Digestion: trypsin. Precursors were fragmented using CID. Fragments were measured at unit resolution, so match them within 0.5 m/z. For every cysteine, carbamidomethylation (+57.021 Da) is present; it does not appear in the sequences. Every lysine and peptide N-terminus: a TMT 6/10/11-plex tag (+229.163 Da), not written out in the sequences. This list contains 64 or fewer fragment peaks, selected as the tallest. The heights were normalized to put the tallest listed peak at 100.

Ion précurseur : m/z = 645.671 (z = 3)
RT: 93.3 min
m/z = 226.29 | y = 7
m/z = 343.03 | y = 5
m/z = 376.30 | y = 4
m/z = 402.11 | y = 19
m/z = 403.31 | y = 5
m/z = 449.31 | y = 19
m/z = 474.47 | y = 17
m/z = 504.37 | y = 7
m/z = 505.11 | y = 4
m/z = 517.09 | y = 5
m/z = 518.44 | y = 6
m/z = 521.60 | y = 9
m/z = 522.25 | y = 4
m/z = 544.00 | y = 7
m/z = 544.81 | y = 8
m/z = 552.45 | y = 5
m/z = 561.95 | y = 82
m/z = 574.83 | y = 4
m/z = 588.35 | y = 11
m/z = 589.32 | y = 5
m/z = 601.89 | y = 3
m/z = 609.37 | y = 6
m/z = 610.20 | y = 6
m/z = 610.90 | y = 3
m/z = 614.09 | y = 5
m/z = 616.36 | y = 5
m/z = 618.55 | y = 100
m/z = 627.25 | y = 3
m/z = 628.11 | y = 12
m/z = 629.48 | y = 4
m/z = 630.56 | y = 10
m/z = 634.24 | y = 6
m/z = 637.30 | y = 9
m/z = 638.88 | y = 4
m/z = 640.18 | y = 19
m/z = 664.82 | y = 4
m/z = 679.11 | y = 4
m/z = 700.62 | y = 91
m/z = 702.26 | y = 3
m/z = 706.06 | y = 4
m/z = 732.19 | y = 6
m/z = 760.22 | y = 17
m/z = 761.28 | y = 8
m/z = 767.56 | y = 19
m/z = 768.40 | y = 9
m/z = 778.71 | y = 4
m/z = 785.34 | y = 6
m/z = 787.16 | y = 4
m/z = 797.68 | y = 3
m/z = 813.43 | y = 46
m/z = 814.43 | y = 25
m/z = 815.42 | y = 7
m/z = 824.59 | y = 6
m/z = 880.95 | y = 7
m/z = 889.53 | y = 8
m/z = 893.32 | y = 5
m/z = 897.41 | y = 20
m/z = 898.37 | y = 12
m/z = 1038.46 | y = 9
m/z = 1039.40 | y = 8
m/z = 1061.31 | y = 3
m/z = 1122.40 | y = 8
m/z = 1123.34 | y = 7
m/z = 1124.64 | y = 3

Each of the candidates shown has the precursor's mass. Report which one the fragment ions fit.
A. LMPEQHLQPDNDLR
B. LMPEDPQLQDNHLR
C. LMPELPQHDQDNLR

LMPELPQHDQDNLR, choice C.

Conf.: confident, 99%
Peak annotations: 343.03 b1+, 402.11 y3+, 449.31 y7++, 517.09 y4+, 561.95 y9++, 588.35 b8++, 618.55 y10++, 627.25 y5-H2O+, 628.11 y5-NH3+, 637.30 b9-NH3++ or b9-H2O++, 700.62 b10-H2O++ or b4+, 760.22 y6+, 761.28 y6+ 13C, 767.56 b11++, 813.43 b5+, 814.43 b5+ 13C, 824.59 b12++, 880.95 b13++, 897.41 y7+, 898.37 y7+ 13C, 1038.46 b7+, 1122.40 y9+, 1123.34 y9+ 13C